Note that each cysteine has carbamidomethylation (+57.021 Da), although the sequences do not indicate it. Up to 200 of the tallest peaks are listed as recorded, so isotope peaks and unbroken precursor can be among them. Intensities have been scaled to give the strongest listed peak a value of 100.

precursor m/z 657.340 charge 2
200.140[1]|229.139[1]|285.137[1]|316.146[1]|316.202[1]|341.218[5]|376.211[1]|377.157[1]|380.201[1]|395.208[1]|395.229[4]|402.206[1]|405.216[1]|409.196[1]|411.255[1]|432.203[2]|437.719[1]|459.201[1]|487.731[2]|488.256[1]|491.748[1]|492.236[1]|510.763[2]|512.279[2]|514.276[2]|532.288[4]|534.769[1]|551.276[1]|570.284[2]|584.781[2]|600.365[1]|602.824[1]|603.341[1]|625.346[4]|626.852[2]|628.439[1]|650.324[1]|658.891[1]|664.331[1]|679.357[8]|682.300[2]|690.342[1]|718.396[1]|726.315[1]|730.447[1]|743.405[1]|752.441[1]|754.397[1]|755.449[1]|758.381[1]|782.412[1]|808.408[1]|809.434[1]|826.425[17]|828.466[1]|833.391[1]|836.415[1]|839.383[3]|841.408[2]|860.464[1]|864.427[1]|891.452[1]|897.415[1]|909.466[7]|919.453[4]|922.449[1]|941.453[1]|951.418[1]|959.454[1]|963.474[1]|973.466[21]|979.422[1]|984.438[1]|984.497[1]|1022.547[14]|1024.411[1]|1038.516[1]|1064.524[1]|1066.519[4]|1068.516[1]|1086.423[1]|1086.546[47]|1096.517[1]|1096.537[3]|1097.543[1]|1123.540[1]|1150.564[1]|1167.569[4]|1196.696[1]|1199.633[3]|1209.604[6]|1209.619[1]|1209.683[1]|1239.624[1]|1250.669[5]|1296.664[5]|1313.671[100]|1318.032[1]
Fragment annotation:
395.229,y3 +FTK
532.288,y4 +H
679.357,y5 +F
826.425,y6 +F
973.466,y7 +M[Oxidation]
1086.546,y8 +L
1199.633,y9 +I
341.218,b3 +NIL
488.256,b4 +M[Oxidation]
919.453,b7 +FFH
1066.519,b8 +F
1167.569,b9 +T
514.276,y4-H2O
808.408,y6-H2O
909.466,y7-CH4SO
1022.547,y8-CH4SO
534.769,y8-H2O^2
718.396,b6-CH4SO
200.140,a2
891.452,a7
1313.671,p
285.137,FH internal
432.203,FFH internal
Plausible peptides: {"NILM[Oxidation]FFHFTK": 0.99}
Mods: oxidation on M4
Chemical formula: C64H92N14O14S
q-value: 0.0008
Protein: UDP-glucuronosyltransferase 3A1 (Ugt3a1, Q3UP75)
Residues: 203-212
Precursor neutral mass: 1312.665 Da
Order not fixed by the main ion series: none

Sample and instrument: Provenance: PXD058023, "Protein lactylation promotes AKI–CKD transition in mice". Taxon: Mus musculus. Sample details: material: kidney. Protein cleavage by trypsin. MS instrument: timsTOF Pro. These are deconvoluted peaks, so an ion of higher charge, the precursor included, can appear at its 1+ m/z.